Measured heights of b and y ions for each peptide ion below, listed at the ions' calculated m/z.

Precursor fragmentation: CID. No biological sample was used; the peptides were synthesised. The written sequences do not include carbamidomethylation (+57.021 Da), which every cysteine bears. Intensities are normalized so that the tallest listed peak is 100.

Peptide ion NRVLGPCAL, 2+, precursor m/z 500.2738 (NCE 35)
203.139 6 y2
242.156 1 b4++
271.151 5 b2
319.193 1 b6++
363.170 1 y3
370.220 13 b3
399.208 5 b7++
434.727 100 b8++
443.252 2 y8++
460.222 12 y4
483.304 55 b4
517.244 37 y5
540.325 12 b5
630.328 11 y6
637.378 1 b6
729.396 7 y7
797.409 11 b7
868.446 6 b8
885.497 1 y8

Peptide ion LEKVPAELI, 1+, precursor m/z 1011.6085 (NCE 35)
371.229 3 b3
374.229 2 y3
445.266 1 y4
470.297 24 b4
542.318 100 y5
567.350 1 b5
638.387 27 b6
641.387 13 y6
767.430 29 b7
769.482 23 y7
880.514 67 b8
898.524 7 y8

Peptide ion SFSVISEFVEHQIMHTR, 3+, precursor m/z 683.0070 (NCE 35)
207.116 6 y3++
235.108 4 b2
276.167 1 y2
322.140 2 b3
329.179 1 y5++
393.208 1 y6++
413.226 3 y3
421.208 2 b4
461.737 1 y7++
526.259 3 y8++
534.292 2 b5
544.266 3 y4
575.793 4 y9++
621.324 3 b6
631.806 4 b11++
649.327 8 y10++
657.350 4 y5
695.836 1 b12++
713.848 10 y11++
750.367 1 b7
752.378 1 b13++
757.364 45 y12++
785.409 1 y6
813.906 64 y13++
817.898 1 b14++
863.441 21 y14++
886.427 2 b15++
906.957 100 y15++
922.468 1 y7
936.951 3 b16++
996.504 1 b9
1051.510 5 y8
1125.546 1 b10
1150.579 1 y9
1262.605 1 b11
1390.664 1 b12
1513.722 1 y12

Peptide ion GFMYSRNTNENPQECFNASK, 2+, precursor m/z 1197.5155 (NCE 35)
336.138 1 b3
419.225 5 y4
499.201 1 b4
566.293 7 y5
586.233 1 b5
600.759 1 b10++
662.285 2 y11++
706.307 1 b12++
719.307 1 y12++
726.324 20 y6
742.334 8 b6
770.336 1 b13++
834.857 1 b14++
855.367 13 y7
856.377 9 b7
904.903 3 y15++
914.872 2 b15++
948.419 5 y16++
957.425 8 b8
983.425 4 y8
1029.950 8 y17++
1045.428 6 b17++
1071.468 19 b9
1080.478 72 y9
1080.947 72 b18++
1169.005 1 y19++
1194.521 1 y10
1200.510 7 b10
1314.553 100 b11
1323.563 7 y11
1411.606 5 b12
1437.606 5 y12
1538.654 4 y13
1539.665 19 b13
1652.697 7 y14
1668.707 31 b14
1808.798 1 y15
1828.738 6 b15
1895.830 1 y16
1975.806 8 b16

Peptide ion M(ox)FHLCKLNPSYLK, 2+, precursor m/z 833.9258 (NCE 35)
260.197 2 y2
295.111 3 b2
361.198 2 y6++
417.193 2 b6++
417.740 2 y7++
423.260 7 y3
432.170 13 b3
473.736 2 b7++
510.292 8 y4
530.757 6 b8++
545.254 15 b4
579.283 5 b9++
607.345 57 y5
618.344 3 y10++
686.874 100 y11++
704.331 26 b11++
705.285 19 b5
721.388 21 y6
760.408 36 y12++
760.873 36 b12++
946.464 9 b7
962.567 10 y8
1060.507 44 b8
1122.598 46 y9
1157.559 2 b9
1235.682 26 y10
1244.591 5 b10
1372.741 6 y11
1407.655 7 b11
1520.739 3 b12

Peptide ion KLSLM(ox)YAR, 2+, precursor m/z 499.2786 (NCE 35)
175.119 3 y1
242.186 9 b2
246.156 2 y2
278.631 1 y4++
295.173 1 b5++
329.218 1 b3
335.173 1 y5++
376.704 1 b6++
378.689 1 y6++
409.219 5 y3
412.223 1 b7++
435.231 4 y7++
442.302 3 b4
556.255 11 y4
589.338 1 b5
669.339 10 y5
752.401 1 b6
756.371 100 y6
823.438 5 b7
869.455 61 y7

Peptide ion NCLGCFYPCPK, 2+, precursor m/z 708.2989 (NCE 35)
244.166 6 y2
275.081 22 b2
388.165 24 b3
404.196 4 y3
406.194 1 y6++
445.186 7 b4
486.209 1 y7++
501.249 83 y4
571.262 4 y9++
605.217 6 b5
651.277 14 y10++
664.312 40 y5
752.285 8 b6
811.381 28 y6
915.349 26 b7
971.411 27 y7
1012.402 2 b8
1028.433 100 y8
1141.517 59 y9
1172.432 11 b9
1269.485 1 b10
1301.548 1 y10

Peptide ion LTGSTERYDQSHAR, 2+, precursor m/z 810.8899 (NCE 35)
246.156 1 y2
359.193 1 b4
373.196 1 b7++
383.215 2 y3
438.702 1 y7++
460.240 1 b5
470.247 4 y4
516.752 15 y8++
576.270 1 b10++
581.273 14 y9++
589.283 1 b6
598.306 71 y5
631.797 2 y10++
675.313 2 y11++
688.315 4 b12++
703.824 3 y12++
713.333 5 y6
723.834 5 b13++
745.384 7 b7
754.348 5 y13++
876.396 9 y7
908.447 1 b8
1023.474 100 b9
1032.497 1 y8
1151.533 5 b10
1161.540 1 y9
1238.565 4 b11
1375.624 4 b12
1446.661 7 b13

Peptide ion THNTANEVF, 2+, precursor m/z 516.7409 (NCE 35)
166.086 23 y1
239.114 1 b2
263.124 1 b5++
265.155 9 y2
320.146 1 b6++
353.157 1 b3
384.667 14 b7++
394.197 3 y3
434.201 100 b8++
454.204 2 b4
466.217 1 y8++
508.240 16 y4
525.242 3 b5
579.277 1 y5
639.284 5 b6
680.325 1 y6
768.327 34 b7
794.368 2 y7
867.396 63 b8

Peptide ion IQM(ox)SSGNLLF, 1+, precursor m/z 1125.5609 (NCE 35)
389.185 3 b3
476.217 3 b4
506.297 1 y4
563.249 5 b5
563.319 5 y5
620.271 4 b6
650.351 6 y6
734.314 16 b7
737.383 11 y7
847.398 82 b8
884.418 27 y8
960.482 100 b9
1012.477 3 y9

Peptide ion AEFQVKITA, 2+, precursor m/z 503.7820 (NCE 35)
191.103 20 y2
201.087 21 b2
266.179 1 y5++
304.187 6 y3
330.208 1 y6++
348.155 9 b3
352.192 1 b6++
403.742 62 y7++
408.734 3 b7++
432.282 35 y4
459.258 100 b8++
468.263 5 y8++
476.214 11 b4
531.350 25 y5
575.282 31 b5
659.409 18 y6
703.377 9 b6
806.477 36 y7
816.461 48 b7
917.509 14 b8
935.520 1 y8

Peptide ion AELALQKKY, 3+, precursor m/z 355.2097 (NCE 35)
182.081 1 y1
201.087 14 b2
219.639 1 y3++
283.668 1 y4++
310.176 1 y2
314.171 1 b3
340.211 2 y5++
375.729 7 y6++
385.208 1 b4
432.271 100 y7++
438.271 1 y3
441.774 1 b8++
496.792 22 y8++
566.330 1 y4
626.351 1 b6
679.414 1 y5
750.451 1 y6
754.446 1 b7

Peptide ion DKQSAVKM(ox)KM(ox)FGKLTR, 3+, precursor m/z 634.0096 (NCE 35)
195.129 1 y3++
230.114 1 b4++
244.129 12 b2
259.176 1 y4++
276.167 3 y2
315.166 1 b6++
361.221 1 y6++
372.188 13 b3
379.214 1 b7++
389.251 5 y3
434.739 7 y7++
459.220 5 b4
498.787 6 y8++
516.779 7 b9++
517.346 11 y4
530.257 7 b5
572.304 21 y9++
574.367 1 y5
590.297 40 b10++
629.325 1 b6
663.831 2 b11++
685.886 11 y11++
692.342 2 b12++
721.405 37 y12++
721.436 37 y6
756.389 11 b13++
757.420 11 b7
764.921 100 y13++
812.931 3 b14++
828.950 73 y14++
863.455 9 b15++
868.471 11 y7
892.997 1 y15++
904.456 1 b8
996.566 3 y8
1032.551 4 b9
1143.601 1 y9
1179.586 1 b10
1271.696 1 y10
1383.676 1 b12
1441.802 1 y12